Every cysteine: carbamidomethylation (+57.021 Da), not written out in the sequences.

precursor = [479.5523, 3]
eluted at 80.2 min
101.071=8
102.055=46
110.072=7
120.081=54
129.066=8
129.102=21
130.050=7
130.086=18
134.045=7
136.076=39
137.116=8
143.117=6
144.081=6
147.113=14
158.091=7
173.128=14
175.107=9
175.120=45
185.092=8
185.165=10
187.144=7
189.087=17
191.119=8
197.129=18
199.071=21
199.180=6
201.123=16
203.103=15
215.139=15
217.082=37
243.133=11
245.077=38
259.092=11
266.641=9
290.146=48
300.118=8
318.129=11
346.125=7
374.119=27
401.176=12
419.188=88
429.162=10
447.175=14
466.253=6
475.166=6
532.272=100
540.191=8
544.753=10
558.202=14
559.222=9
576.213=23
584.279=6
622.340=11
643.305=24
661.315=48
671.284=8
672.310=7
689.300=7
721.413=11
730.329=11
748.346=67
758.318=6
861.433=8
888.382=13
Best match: TTDEELSELEDR
How sure: 0.99
Next best: none
Mods: none; Elemental formula: C57H93N15O28; Monoisotopic mass: 1435.6314 Da; Mass error: +2.5 ppm; Explained intensity: 72%; Cleavages seen: 10 of 11; From protein: Melanophilin (MLPH, Q9BV36); Protein positions: 457-468; Order taken from the database: none
Assigned peaks:
101.071=8 (unknown)
102.055=46 (Imm-E)
110.072=7 (unknown)
120.081=54 (unknown)
129.066=8 (unknown)
129.102=21 (unknown)
130.050=7 (unknown)
130.086=18 (unknown)
134.045=7 (unknown)
136.076=39 (unknown)
137.116=8 (unknown)
143.117=6 (unknown)
144.081=6 (unknown)
147.113=14 (unknown)
158.091=7 (y1-NH3)
173.128=14 (internal LS-CO)
175.107=9 (a2)
175.120=45 (y1)
185.092=8 (b2-H2O)
185.165=10 (unknown)
187.144=7 (unknown)
189.087=17 (internal TD-CO)
191.119=8 (unknown)
197.129=18 (unknown)
199.071=21 (internal TD-H2O)
199.180=6 (unknown)
201.123=16 (internal LS)
203.103=15 (b2)
215.139=15 (internal EL-CO)
217.082=37 (internal TD)
243.133=11 (internal EL)
245.077=38 (internal DE)
259.092=11 (internal EE)
266.641=9 (y4^2+)
290.146=48 (y2)
300.118=8 (b3-H2O)
318.129=11 (b3)
346.125=7 (internal TDE)
374.119=27 (internal DEE)
401.176=12 (y3-H2O)
419.188=88 (y3)
429.162=10 (b4-H2O)
447.175=14 (b4)
466.253=6 (unknown)
475.166=6 (internal TDEE)
532.272=100 (y4)
540.191=8 (unknown)
544.753=10 (unknown)
558.202=14 (b5-H2O)
559.222=9 (unknown)
576.213=23 (b5)
584.279=6 (unknown)
622.340=11 (unknown)
643.305=24 (y5-H2O)
661.315=48 (y5)
671.284=8 (b6-H2O)
672.310=7 (unknown)
689.300=7 (b6)
721.413=11 (unknown)
730.329=11 (y6-H2O)
748.346=67 (y6)
758.318=6 (b7-H2O)
861.433=8 (y7)
888.382=13 (unknown)

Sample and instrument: Material from Homo sapiens was analysed. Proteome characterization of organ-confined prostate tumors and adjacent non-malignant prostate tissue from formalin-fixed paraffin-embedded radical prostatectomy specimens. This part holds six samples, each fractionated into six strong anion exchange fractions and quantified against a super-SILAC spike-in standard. Experimental condition: material: prostate tissue, FFPE radical prostatectomy; extract: whole cell protein extract, FASP digest; method: super-SILAC spike-in, SAX fractionation, Q Exactive. Peptides were produced with trypsin as the protease. Frag. method: HCD.